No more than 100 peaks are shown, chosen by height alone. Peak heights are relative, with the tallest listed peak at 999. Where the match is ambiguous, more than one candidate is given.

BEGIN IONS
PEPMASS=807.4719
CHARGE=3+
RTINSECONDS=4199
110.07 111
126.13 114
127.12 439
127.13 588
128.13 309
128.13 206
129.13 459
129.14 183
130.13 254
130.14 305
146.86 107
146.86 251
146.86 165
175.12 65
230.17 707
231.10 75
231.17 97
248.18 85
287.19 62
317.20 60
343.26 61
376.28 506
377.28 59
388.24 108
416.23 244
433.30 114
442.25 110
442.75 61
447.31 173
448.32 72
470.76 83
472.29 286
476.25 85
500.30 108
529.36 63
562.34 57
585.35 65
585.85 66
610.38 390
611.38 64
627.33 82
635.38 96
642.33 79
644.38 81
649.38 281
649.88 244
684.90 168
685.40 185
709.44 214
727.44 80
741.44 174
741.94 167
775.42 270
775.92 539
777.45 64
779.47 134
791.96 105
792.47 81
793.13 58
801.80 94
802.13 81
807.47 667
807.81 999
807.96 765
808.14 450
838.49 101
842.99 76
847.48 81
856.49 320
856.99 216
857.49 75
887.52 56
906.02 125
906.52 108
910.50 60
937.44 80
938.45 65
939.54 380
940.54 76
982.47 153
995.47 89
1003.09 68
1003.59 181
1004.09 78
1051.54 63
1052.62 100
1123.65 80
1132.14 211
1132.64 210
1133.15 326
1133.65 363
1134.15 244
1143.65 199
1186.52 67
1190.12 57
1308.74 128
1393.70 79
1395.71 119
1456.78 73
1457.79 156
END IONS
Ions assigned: y1 +K[+229.1629] 376.28; y2 +A 447.31; y3 +Y 610.38; y4 +V 709.44; y5 +E 838.49; y6 +T 939.54; y7 +L 1052.62; y8 +A 1123.65; y10 +GQ 1308.74; y14++ 1003.09; b1 +[+229.1629]-G 287.19; b2 +E 416.23; b4 +PE 642.33; b5++ +K[+229.1629] 500.30; b7++ +LG 585.35; b8++ +Q 649.38; b9++ +A 684.90; b10++ +L 741.44; b11++ +T 791.96; b12++ +E 856.49; b13++ +V 906.02; b12-H2O++ 847.48; a2 388.24; parent+++ 807.47; cleaved tag 230.17; reporter ion 126.13; reporter ion 127.12; reporter ion 127.13; reporter ion 128.13; reporter ion 128.13; reporter ion 129.13; reporter ion 129.14; reporter ion 130.13; reporter ion 130.14; cleaved tag M+1 231.17; y1 M+1 377.28; y2 M+1 448.32; b7++ M+1 585.85; y3 M+1 611.38; b8++ M+1 649.88; b9++ M+1 685.40; b10++ M+1 741.94; b11++ M+1 792.47; parent+++ M+1 807.81; parent+++ M+2 808.14; b12++ M+1 856.99; b12++ M+2 857.49; b13++ M+1 906.52; y6 M+1 940.54
Best candidate: [+229.1629]-GEPEK[+229.1629]LGQALTEVYAK[+229.1629] [firm]
Molecular formula: C101[13C]12H185N22[15N]3O32
Precursor mass error: +0.3 ppm
Intensity explained: 61%
Cleavages seen: 14 of 15
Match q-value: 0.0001

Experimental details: The study's record names Homo sapiens and Bos taurus. Sample conditions: strain: HEK293T; material: cells. Digestion: trypsin. Instrument used: Orbitrap Fusion Lumos. Fragmentation used: HCD.